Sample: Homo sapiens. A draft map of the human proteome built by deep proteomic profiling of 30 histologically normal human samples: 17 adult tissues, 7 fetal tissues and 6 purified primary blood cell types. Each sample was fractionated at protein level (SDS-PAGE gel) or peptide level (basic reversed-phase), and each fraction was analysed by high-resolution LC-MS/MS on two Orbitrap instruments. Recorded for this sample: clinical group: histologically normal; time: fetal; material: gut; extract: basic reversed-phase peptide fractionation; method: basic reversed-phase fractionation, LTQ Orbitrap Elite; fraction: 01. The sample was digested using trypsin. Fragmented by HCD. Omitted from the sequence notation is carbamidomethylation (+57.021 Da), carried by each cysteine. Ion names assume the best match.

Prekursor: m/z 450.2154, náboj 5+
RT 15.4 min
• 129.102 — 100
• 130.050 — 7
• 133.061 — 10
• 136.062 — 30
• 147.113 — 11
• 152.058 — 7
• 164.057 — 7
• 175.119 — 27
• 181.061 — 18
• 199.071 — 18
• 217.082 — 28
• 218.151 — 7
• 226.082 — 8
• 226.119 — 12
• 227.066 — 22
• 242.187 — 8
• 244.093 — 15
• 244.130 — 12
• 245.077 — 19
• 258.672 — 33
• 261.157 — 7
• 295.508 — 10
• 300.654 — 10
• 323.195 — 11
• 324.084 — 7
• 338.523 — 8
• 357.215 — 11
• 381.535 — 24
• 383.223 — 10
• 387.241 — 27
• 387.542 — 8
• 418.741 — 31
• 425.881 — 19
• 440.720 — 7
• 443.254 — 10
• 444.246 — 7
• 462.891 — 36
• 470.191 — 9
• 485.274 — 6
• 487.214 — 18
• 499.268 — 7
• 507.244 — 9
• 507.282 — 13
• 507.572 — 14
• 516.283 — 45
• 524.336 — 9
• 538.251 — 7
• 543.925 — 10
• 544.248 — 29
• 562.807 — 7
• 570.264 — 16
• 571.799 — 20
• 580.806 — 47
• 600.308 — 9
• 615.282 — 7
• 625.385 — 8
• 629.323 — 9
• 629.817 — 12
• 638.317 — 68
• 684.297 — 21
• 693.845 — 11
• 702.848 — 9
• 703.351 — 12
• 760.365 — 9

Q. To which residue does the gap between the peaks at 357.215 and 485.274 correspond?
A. The peaks are 128.059 apart, matching glutamine (Q) with residue mass 128.059.

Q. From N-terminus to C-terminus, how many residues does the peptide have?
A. A total of 18 residues.

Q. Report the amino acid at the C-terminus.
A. Arginine, i.e. R.

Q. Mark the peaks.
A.
- 175.119: y1
- 258.672: y4²⁺
- 323.195: y5²⁺
- 387.241: y6²⁺
- 516.283: y8²⁺
- 580.806: y9²⁺
- 387.542: y9³⁺
- 638.317: y10²⁺
- 425.881: y10³⁺
- 702.848: y11²⁺
- 760.365: y12²⁺
- 507.244: y12³⁺
- 242.187: b2
- 357.215: b3
- 485.274: b4
- 600.308: b5
- 300.654: b5²⁺
- 443.254: y7-NH3²⁺
- 507.282: y8-H2O²⁺
- 571.799: y9-H2O²⁺
- 629.323: y10-H2O²⁺
- 629.817: y10-NH3²⁺
- 693.845: y11-H2O²⁺
- 487.214: internal KDQD
- 703.351: y11²⁺ M+1

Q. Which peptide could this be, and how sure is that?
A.
  LKDQDQDEDEEEKEKRGR, high

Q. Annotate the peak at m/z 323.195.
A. m/z 323.195 is y5²⁺: the last 5 residues (EKRGR), charge 2+.

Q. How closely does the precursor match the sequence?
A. The theoretical m/z is 450.2155, which gives an error of -0.2 ppm.

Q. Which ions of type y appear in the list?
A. y1, y4, y5, y6, y8, y9, y10, y11 and y12.